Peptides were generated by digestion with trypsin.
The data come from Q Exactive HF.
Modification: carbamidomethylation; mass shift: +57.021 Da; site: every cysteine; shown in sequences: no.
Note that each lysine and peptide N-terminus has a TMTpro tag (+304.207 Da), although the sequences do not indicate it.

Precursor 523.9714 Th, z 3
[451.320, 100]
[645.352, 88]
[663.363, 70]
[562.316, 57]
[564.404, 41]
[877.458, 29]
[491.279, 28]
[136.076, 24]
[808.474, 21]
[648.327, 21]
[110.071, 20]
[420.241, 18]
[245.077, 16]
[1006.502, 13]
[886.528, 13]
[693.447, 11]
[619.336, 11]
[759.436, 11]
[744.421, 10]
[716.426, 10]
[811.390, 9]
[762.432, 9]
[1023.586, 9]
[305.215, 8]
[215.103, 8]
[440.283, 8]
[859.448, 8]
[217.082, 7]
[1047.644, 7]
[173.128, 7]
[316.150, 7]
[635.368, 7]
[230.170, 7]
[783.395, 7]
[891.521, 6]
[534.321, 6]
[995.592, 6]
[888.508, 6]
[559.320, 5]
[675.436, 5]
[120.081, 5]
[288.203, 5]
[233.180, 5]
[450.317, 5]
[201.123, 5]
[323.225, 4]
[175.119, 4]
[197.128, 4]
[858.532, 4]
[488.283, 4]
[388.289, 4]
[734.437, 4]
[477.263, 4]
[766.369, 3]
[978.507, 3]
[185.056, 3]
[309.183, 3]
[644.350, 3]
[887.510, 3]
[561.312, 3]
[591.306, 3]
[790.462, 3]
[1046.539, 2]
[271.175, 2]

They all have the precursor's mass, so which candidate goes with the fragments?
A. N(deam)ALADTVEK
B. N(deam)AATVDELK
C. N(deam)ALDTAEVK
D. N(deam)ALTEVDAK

B, sequence N(deam)AATVDELK.

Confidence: very strong
Fragment ions: 451.320: y1; 645.352: b4-18; 663.363: b4; 562.316: b3; 564.404: y2; 877.458: b6; 491.279: b2; 808.474: y4; 420.241: b1; 245.077: int DE; 1006.502: b7; 693.447: y3; 744.421: b5-18; 762.432: b5; 305.215: tag ion; 215.103: int VD; 859.448: b6-18; 217.082: int DE-28; 173.128: int TV-28; 316.150: int TVD; 635.368: a4; 534.321: a3; 675.436: y3-18; 201.123: int TV; 734.437: a5; 978.507: a7; 790.462: y4-18